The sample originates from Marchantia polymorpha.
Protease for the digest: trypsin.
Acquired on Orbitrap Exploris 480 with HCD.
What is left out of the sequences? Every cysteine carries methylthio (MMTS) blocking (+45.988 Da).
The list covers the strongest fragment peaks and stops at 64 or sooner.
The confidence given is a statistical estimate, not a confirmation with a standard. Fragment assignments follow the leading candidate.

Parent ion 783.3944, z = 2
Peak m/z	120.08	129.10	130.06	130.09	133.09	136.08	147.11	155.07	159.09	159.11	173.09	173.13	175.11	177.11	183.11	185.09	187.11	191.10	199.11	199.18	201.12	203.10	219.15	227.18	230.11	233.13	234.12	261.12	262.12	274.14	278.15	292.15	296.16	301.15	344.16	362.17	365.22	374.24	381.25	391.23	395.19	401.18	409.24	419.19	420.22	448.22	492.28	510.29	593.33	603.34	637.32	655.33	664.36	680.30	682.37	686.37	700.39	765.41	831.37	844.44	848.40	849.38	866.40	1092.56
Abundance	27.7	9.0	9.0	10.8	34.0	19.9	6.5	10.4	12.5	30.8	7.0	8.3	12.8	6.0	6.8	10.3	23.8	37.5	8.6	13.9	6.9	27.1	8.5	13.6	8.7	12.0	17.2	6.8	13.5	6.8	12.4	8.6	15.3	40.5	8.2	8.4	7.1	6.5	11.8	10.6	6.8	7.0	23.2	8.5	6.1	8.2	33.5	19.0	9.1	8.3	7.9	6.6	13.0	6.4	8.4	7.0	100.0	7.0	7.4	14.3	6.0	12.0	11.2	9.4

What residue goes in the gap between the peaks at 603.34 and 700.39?
The spacing comes out at 97.05. That corresponds to proline (P), residue mass 97.05.

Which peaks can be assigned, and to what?
y2 +TA (191.10), y3 +T (292.15), y6 +PTI (603.34), y7 +P (700.39), b2 +SV (187.11), b3 +N (301.15), b4 +F (448.22), b8 (866.40), y2-H2O (173.09), y3-H2O (274.14), y7-H2O (682.37), b8-H2O (848.40), b8-NH3 (849.38), a2 (159.11), a4 (420.22), internal-TPP-H2O (278.15), internal-TPP (296.16), internal-PYT-H2O (344.16), internal-PYT (362.17), internal-PPTI (409.24), internal-GPYT (419.19), internal-PPTIT (510.29), Imm-F (120.08), Imm-Y (136.08)

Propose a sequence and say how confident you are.
- SVNFGPYTPPTITTA | firm, 99%

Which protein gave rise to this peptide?
Uncharacterized protein (AXG93_163s1270, A0A176VCA7), residues 1303 to 1317.

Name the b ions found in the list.
b2, b3, b4 and b8.

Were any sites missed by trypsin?
No.

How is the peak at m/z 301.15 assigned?
The peak at m/z 301.15 is assigned to b3, which represents the first 3 residues (SVN), charge 1+.